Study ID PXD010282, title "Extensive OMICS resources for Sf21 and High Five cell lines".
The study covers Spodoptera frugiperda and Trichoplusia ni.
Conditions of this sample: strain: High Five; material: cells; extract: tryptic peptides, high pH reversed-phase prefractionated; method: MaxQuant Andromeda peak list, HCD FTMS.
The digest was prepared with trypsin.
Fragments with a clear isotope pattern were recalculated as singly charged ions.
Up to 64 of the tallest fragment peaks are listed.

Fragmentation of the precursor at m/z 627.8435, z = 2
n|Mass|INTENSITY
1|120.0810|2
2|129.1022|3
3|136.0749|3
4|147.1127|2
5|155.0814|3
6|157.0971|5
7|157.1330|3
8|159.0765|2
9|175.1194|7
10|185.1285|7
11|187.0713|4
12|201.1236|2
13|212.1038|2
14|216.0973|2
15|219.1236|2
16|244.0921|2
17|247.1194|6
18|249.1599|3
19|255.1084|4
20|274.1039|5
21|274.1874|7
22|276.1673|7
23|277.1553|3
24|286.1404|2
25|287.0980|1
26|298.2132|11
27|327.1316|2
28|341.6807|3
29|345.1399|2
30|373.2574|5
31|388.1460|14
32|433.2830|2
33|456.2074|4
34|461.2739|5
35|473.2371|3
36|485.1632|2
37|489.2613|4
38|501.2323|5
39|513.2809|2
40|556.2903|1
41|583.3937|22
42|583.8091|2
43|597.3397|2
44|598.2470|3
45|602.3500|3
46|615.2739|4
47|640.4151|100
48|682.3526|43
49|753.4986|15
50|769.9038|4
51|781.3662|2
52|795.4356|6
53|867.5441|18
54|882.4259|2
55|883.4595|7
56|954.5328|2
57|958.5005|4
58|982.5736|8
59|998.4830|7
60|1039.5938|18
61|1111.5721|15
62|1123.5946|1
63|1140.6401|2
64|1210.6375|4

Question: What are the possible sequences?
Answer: {"[Carbamyl]-ATGDNIGPIVVR": "probable"}

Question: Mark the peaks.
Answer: GP internal at 155.0814, TG internal at 159.0765, y1 at 175.1194, b2 at 216.0973, b3-H2O at 255.1084, TGD internal at 274.1039, y2 at 274.1874, GDN internal at 287.0980, y3 at 373.2574, b4 at 388.1460, b5-NH3 at 485.1632, y5 at 583.3937, b6-NH3 at 598.2470, b6 at 615.2739, y6 at 640.4151, y7 at 753.4986, y8 at 867.5441, b9 at 882.4259, y9 at 982.5736, y10 at 1039.5938, y11 at 1140.6401

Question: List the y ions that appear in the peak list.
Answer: y1, y2, y3, y5, y6, y7, y8, y9, y10 and y11.